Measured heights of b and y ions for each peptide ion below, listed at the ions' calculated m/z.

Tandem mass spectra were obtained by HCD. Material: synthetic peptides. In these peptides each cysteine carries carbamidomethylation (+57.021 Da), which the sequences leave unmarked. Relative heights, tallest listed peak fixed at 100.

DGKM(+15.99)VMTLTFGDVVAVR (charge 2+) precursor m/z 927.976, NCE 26
175.1190; 16.7 [y1]
301.1506; 50.0 [b3]
547.2545; 33.3 [b5]
678.2949; 33.3 [b6]
715.4097; 16.7 [y7]
862.4781; 66.7 [y8]
870.4628; 16.7 [y16^2]
963.5258; 100.0 [y9]
1076.6099; 50.0 [y10]
1177.6576; 83.3 [y11]
1308.6980; 66.7 [y12]
1407.7665; 50.0 [y13]

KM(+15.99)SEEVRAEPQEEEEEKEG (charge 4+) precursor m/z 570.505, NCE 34
205.0819; 1.0 [y2]
276.1376; 4.0 [b2]
311.1311; 1.0 [b5^2]
333.1768; 22.0 [y3]
434.5433; 1.0 [b11^3]
438.7158; 3.0 [b7^2]
462.2195; 16.0 [y4]
474.2344; 7.0 [b8^2]
477.5575; 1.0 [b12^3]
492.2122; 2.0 [b4]
538.7557; 100.0 [b9^2]
587.2820; 20.0 [b10^2]
591.2620; 15.0 [y5]
621.2549; 4.0 [b5]
651.3113; 41.0 [b11^2]
702.2941; 8.0 [y12^2]
715.8326; 24.0 [b12^2]
720.3046; 17.0 [y6]
780.3539; 7.0 [b13^2]
844.8752; 2.0 [b14^2]
849.3472; 7.0 [y7]
978.3898; 4.0 [y8]
1076.5040; 2.0 [b9]

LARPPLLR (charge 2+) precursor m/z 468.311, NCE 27
175.1190; 70.0 [y1]
185.1284; 15.0 [b2]
268.1712; 3.0 [b5^2]
288.2030; 2.0 [y2]
298.2000; 16.0 [y5^2]
324.7132; 4.0 [b6^2]
341.2296; 58.0 [b3]
376.2505; 8.0 [y6^2]
381.2552; 3.0 [b7^2]
411.7690; 2.0 [y7^2]
498.3398; 4.0 [y4]
595.3926; 100.0 [y5]
648.4191; 26.0 [b6]
761.5032; 52.0 [b7]